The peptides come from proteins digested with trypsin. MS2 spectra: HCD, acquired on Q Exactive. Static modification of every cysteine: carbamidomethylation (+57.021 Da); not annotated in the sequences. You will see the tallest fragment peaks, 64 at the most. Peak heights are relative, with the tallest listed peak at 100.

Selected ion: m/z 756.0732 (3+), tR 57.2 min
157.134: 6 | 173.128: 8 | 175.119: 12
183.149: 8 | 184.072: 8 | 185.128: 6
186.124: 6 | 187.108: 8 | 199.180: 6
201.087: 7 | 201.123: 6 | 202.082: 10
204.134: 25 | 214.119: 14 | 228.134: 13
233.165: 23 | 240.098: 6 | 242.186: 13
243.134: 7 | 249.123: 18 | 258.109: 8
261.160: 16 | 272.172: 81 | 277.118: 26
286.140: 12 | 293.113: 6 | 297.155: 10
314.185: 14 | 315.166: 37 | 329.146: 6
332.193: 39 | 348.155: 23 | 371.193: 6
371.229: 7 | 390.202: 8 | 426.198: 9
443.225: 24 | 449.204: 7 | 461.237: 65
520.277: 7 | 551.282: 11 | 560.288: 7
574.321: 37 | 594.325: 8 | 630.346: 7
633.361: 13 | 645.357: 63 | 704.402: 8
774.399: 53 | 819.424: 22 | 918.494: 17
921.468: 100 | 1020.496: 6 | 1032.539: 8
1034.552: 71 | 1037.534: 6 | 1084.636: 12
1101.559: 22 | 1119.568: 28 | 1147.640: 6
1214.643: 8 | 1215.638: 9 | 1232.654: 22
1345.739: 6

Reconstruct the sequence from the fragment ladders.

The precursor has m/z 756.0732 and charge 3+, which gives a neutral mass of 2265.198 Da.

y ladder, read from the C-terminal end, beginning with water plus a proton (19.018):
y2 204.134: +185.116 = a gap (could be G + K, in either order)
y3 332.193: +128.059 = Q
y4 461.237: +129.044 = E
y5 574.321: +113.084 = L/I
y6 645.357: +71.036 = A
y7 774.399: +129.042 = E
y8 921.468: +147.069 = F
y9 1034.552: +113.084 = L/I
y10 1147.640: +113.088 = L/I
Taking the last y ion from MH+ leaves 1118.57 = a gap, left open

b series, reading in from the N-terminus, initial value a proton (1.007):
b2 242.186: +241.179 = a gap (could be K + L/I, in either order)
b3 371.229: +129.043 = E
b5 633.361: +262.132 = a gap (could be V + Y, in either order)
b6 704.402: +71.041 = A
b7 819.424: +115.022 = D
b8 918.494: +99.070 = V
b9 1032.539: +114.045 = N
b10 1119.568: +87.029 = S
b11 1232.654: +113.086 = L/I
b12 1345.739: +113.085 = L/I

That gives <241.179>E<262.132>ADVNSLLFEALEQ<185.116>; these steps do not settle the rest. L = Leu or Ile.

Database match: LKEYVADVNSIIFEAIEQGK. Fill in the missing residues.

LK weighs 241.179, for the gap of 241.179.
YV weighs 262.132, for the gap of 262.132.
GK weighs 185.116, for the gap of 185.116.
Calculated mass 2265.189 Da; observed 2265.198 Da.

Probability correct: 99%
Assignments:
- int. AI-CO, 157.13
- int. SI-CO, 173.13
- int. NS-H2O, 184.07
- int. AI, 185.13
- y2-H2O, 186.12
- y2-NH3, 187.11
- int. EA, 201.09
- int. SI, 201.12
- int. NS, 202.08
- y2, 204.13
- int. VN, 214.12
- int. IF-CO, 233.17
- int. EQ-H2O, 240.10
- b2, 242.19
- int. IE, 243.13
- int. FE-CO, 249.12
- int. EQ, 258.11
- int. IF, 261.16
- int. FE, 277.12
- int. VAD, 286.14
- int. EY, 293.11
- y3-H2O, 314.19
- y3-NH3, 315.17
- int. DVN, 329.15
- y3, 332.19
- int. FEA, 348.16
- int. IEQ, 371.19
- b3, 371.23
- int. IFE, 390.20
- y4-H2O, 443.23
- int. YVAD, 449.20
- y4, 461.24
- int. KEYV, 520.28
- b10-H2O++, 551.28
- b10++, 560.29
- y5, 574.32
- b5, 633.36
- y6, 645.36
- b6, 704.40
- y7, 774.40
- b7, 819.42
- b8, 918.49
- y8, 921.47
- b9, 1032.54
- y9, 1034.55
- b10-H2O, 1101.56
- b10, 1119.57
- y10, 1147.64
- b11-H2O, 1214.64
- b11-H2O M+1, 1215.64
- b11, 1232.65
- b12, 1345.74